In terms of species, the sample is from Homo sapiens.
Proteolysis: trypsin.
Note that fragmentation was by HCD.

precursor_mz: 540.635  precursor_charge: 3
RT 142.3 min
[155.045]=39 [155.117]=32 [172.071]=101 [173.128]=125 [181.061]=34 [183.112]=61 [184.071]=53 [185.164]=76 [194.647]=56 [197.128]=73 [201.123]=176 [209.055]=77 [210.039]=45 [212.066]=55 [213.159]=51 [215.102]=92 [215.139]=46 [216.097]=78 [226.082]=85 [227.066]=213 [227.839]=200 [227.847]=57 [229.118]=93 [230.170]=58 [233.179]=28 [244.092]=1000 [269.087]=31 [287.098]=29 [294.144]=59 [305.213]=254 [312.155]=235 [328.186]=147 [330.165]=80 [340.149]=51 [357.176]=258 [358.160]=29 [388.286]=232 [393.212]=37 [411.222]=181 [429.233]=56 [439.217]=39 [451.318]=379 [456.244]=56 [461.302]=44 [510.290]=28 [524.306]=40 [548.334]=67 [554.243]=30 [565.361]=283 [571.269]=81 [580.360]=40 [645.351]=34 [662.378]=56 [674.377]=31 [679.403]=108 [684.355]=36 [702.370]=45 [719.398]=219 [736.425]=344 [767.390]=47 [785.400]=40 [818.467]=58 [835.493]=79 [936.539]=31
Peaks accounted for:
244.09 → b2
451.32 → y1
736.43 → y4
565.36 → y2
357.18 → b3
305.21 → whole tag
312.16 → int. DLT-H2O
719.40 → y4-NH3
227.07 → b2-NH3
201.12 → int. TV
328.19 → int. IVD
173.13 → int. TV-CO
679.40 → y3
172.07 → int. GN
229.12 → int. DL
215.10 → int. VD
226.08 → b2-H2O
571.27 → b5
330.17 → int. DLT
835.49 → y5
216.10 → a2
185.16 → int. IV-CO
197.13 → int. LT-H2O
548.33 → y2-NH3
183.11 → int. TV-H2O
818.47 → y5-NH3
429.23 → int. VDLT
456.24 → b4
662.38 → y3-NH3
213.16 → int. IV
340.15 → b3-NH3
767.39 → b7-H2O
215.14 → int. LT
785.40 → b7
439.22 → b4-NH3
684.36 → b6
936.54 → y6
554.24 → b5-NH3
Top candidate: DQIVDLTVGNNK(+304.21)
Match confidence: high
Competing matches: none
Modified residues: a TMTpro tag on K12
Monoisotopic mass: 1618.8851 Da
Explained intensity: 77%
Bond coverage: 10 of 11
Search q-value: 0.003
Taxon: Homo sapiens